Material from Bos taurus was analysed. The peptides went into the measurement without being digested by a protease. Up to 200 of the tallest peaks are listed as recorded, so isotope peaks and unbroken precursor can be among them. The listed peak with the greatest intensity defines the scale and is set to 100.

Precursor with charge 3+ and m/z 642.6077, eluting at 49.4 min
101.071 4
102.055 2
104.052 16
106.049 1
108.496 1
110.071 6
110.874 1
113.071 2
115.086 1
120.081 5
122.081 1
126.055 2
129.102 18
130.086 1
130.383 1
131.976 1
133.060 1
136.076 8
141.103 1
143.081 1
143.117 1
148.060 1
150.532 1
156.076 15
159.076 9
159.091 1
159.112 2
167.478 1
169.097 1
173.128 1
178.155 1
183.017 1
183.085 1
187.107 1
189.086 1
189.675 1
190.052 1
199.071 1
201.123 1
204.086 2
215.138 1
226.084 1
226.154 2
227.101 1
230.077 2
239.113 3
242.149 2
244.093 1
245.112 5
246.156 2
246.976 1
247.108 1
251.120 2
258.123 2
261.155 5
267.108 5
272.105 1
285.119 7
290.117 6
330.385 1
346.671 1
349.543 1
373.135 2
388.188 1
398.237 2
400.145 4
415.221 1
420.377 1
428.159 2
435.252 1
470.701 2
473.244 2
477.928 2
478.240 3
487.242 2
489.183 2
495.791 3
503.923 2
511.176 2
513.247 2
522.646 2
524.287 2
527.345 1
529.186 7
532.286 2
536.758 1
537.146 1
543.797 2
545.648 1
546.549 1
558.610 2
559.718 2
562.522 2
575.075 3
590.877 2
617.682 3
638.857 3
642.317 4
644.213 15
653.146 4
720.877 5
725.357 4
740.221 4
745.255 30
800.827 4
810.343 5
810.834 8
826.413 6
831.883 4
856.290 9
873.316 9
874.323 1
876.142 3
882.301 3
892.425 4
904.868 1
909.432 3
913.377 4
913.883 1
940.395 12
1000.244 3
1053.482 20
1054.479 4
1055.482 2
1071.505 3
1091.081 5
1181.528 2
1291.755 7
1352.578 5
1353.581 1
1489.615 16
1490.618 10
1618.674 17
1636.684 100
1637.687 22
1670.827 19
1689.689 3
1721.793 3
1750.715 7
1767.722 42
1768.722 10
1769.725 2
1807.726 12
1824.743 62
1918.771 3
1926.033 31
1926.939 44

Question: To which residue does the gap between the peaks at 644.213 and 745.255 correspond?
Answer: A difference of 101.042 is observed; it matches threonine (T), residue mass 101.048.

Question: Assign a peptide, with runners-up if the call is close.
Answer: TGMFERMSLQTDEDEH
Match confidence: 99%

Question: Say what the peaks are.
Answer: y13 (1636.68), y15 (1824.74), y14 (1767.72), y6 (745.26), y13 M+1 (1637.69), b9 (1053.48), y13-H2O (1618.67), Imm-M (104.05), y12 (1489.62), y5 (644.21), y1 (156.08), y15-NH3 (1807.73), b8 (940.40), y12 M+1 (1490.62), y14 M+1 (1768.72), y7-NH3 (856.29), b2 (159.08), y7 (873.32), y14-NH3 (1750.72), y2 (285.12), y4 (529.19), b3 (290.12), Imm-H (110.07), Imm-F (120.08), y2-H2O (267.11), Imm-Q (101.07), y3 (400.15), b9 M+1 (1054.48), b10 (1181.53), y7-H2O++ (428.16), internal-LQ (242.15), y4-H2O (511.18), Imm-E (102.06), b8++ (470.70), b9 M+2 (1055.48), y14 M+2 (1769.73), y6++ (373.14), internal-SL (201.12), b3-H2O (272.11), internal-SL-CO (173.13), y7 M+1 (874.32)

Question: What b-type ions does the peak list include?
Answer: b2, b3, b8, b9 and b10.

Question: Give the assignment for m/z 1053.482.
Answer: m/z 1053.482 = b9; the first 9 residues (TGMFERMSL), charge 1+.